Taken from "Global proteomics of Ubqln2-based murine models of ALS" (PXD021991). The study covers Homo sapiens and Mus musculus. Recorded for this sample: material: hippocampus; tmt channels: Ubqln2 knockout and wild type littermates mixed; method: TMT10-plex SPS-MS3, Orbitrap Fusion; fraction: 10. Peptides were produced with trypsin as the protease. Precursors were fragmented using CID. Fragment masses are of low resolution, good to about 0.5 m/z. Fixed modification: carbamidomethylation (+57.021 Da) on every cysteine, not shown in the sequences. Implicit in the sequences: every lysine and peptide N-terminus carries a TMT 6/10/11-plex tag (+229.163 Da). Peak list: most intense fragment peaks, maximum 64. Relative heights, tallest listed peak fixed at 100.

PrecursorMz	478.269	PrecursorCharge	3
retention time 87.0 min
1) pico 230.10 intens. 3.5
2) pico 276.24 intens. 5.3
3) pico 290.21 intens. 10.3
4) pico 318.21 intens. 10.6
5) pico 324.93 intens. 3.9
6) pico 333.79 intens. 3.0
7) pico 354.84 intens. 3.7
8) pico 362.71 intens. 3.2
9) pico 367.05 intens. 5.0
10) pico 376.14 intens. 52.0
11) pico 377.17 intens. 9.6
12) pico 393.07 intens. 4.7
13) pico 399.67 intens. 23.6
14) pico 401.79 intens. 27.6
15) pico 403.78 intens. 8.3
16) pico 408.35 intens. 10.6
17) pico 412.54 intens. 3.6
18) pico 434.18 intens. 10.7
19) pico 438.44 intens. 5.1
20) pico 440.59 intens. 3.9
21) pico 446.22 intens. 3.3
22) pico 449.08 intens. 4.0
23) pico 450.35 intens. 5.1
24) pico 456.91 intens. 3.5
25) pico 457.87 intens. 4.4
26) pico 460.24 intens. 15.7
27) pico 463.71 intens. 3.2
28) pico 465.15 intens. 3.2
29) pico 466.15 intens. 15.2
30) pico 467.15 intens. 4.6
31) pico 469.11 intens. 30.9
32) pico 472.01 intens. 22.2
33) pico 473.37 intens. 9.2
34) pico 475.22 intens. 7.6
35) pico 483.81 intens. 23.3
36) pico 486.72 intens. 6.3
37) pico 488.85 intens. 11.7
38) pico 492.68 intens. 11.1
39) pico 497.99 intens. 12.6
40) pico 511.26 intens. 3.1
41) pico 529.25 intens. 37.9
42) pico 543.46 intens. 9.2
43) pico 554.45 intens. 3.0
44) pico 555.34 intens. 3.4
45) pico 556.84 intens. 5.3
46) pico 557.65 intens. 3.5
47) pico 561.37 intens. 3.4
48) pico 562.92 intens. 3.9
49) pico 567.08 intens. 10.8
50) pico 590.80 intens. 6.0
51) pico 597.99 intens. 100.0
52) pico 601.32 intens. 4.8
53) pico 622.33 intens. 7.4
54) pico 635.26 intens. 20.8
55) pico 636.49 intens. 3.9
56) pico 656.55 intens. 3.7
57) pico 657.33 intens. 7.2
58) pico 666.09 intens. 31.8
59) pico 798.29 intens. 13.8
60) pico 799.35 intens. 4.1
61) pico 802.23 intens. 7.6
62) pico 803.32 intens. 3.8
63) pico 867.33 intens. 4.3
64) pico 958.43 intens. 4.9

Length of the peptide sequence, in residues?
Residue count: 7.

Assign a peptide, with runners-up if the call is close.
#1 ELYYCVK [95%]

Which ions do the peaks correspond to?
{"y1": 376.14, "y2": 475.22, "b5": 958.43, "b6^2": 529.25, "y3^2 or b3^2": 318.21, "y4^2 or b4^2": 399.67, "y3 or b3": 635.26, "y4 or b4": 798.29, "y1 M+1": 377.17}

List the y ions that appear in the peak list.
y1 and y2.

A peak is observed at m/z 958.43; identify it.
m/z 958.43 represents b5, namely the first 5 residues (ELYYC), charge 1+.

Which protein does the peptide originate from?
MAP kinase-activating death domain protein (MADD, Q8WXG6, Homo sapiens), residues 1517 to 1523; the same sequence is also encoded elsewhere (other genes: 1).